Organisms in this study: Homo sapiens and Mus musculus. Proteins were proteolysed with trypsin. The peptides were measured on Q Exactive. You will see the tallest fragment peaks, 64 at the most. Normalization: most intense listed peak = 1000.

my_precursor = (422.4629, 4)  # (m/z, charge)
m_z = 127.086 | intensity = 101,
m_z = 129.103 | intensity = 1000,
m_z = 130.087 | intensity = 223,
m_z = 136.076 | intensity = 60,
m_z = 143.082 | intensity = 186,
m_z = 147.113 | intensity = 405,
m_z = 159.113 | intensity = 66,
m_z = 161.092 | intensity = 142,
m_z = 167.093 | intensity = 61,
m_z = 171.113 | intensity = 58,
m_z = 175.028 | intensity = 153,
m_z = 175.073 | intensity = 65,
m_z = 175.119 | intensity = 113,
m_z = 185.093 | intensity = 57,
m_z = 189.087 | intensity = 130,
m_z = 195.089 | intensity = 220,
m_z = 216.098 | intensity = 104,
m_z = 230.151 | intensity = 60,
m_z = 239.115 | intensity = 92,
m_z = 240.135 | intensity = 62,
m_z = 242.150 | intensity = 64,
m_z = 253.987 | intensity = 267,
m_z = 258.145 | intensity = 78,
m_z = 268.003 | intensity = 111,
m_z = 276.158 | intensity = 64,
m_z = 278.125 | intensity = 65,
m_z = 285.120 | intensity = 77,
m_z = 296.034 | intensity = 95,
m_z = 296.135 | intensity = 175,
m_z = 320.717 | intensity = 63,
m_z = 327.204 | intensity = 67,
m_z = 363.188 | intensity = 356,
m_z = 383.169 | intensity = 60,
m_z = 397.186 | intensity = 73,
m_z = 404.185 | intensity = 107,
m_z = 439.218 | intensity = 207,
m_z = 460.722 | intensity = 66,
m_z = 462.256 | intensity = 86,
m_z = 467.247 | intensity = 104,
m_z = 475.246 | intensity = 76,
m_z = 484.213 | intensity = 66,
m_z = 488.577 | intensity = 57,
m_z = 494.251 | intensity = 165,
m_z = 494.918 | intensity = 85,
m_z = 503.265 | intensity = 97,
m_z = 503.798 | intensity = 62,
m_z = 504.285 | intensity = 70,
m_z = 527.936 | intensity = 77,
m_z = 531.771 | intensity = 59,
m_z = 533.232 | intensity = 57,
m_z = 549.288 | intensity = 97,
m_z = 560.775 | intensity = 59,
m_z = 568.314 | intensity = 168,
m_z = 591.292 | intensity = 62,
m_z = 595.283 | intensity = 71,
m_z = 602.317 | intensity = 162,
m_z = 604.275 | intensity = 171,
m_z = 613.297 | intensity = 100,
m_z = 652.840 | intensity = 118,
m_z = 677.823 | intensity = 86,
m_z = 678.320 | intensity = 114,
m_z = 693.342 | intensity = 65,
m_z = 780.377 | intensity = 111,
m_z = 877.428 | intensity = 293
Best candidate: STGHTPTKPSGSSVSEK
Probability: 99%
Other candidates: -
PTMs: none
Molecular formula: C69H115N21O28
Share of listed intensity explained: 55%
Cleavages seen: 12 of 16
Taxon: Homo sapiens
Precursor neutral mass: 1685.822 Da
Identified fragments: y1-H2O at 129.103, y1-NH3 at 130.087, y1 at 147.113, a2 at 161.092, b2 at 189.087, y2-H2O at 258.145, y2 at 276.158, TGH-H2O internal at 278.125, TGH internal at 296.135, PTK internal at 327.204, y3 at 363.188, b4 at 383.169, TGHT internal at 397.186, y9 2+ at 439.218, y4 at 462.256, b5 at 484.213, y10 2+ at 503.265, y5 at 549.288, b12-H2O 2+ at 560.775, PTKPSG internal at 568.314, y12 2+ at 602.317, b13 2+ at 613.297, y13 2+ at 652.840, y7 at 693.342, y8 at 780.377, y9 at 877.428